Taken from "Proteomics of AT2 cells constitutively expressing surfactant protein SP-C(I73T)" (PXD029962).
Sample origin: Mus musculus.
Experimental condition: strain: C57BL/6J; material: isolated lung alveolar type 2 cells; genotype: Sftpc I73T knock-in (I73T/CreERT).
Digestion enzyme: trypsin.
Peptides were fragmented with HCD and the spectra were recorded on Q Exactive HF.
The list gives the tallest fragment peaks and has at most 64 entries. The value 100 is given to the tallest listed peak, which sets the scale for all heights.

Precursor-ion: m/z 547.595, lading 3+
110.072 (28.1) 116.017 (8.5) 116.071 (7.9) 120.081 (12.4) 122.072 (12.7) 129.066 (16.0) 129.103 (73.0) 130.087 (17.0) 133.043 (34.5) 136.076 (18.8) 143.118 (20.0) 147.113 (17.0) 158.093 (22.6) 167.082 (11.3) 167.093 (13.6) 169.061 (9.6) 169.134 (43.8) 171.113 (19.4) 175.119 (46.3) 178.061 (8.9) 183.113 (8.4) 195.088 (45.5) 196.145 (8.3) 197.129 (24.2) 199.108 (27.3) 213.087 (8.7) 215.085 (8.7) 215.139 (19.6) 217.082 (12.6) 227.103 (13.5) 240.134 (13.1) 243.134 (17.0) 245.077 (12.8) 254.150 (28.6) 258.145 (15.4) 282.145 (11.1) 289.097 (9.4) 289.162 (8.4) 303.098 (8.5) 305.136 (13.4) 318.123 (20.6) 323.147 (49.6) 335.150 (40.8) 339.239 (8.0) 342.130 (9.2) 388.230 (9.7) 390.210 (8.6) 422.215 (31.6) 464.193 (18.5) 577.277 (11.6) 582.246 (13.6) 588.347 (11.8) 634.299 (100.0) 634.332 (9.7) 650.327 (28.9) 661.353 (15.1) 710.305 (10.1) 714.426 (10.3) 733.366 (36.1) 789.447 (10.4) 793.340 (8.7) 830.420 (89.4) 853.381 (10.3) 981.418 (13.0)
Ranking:
* GHQVC(+57.02)QTPVGIEC(+57.02)R, probability 99%
Molecular formula: C66H109N23O22S2
Calculated mass: 1639.7559 Da
Explained intensity: 63%
Protein's organism: Mus musculus
Measured neutral mass: 1639.763 Da
Fragment ions: 110.072 is immonium H, 133.043 is immonium C(cam), 143.118 is GI-CO internal, 158.093 is y(1)-NH3, 167.093 is a(2), 169.134 is PV-CO internal, 171.113 is GI internal, 175.119 is y(1), 195.088 is b(2), 197.129 is PV internal, 199.108 is TP internal, 215.139 is IE-CO internal, 243.134 is IE internal, 254.150 is PVG internal, 289.097 is C(+57.02)Q internal, 305.136 is b(3)-H2O, 318.123 is y(2)-NH3, 323.147 is b(3), 335.150 is y(2), 422.215 is b(4), 464.193 is y(3), 577.277 is y(4), 582.246 is b(5), 634.299 is y(5), 710.305 is b(6), 733.366 is y(6), 793.340 is b(7)-H2O, 830.420 is y(7)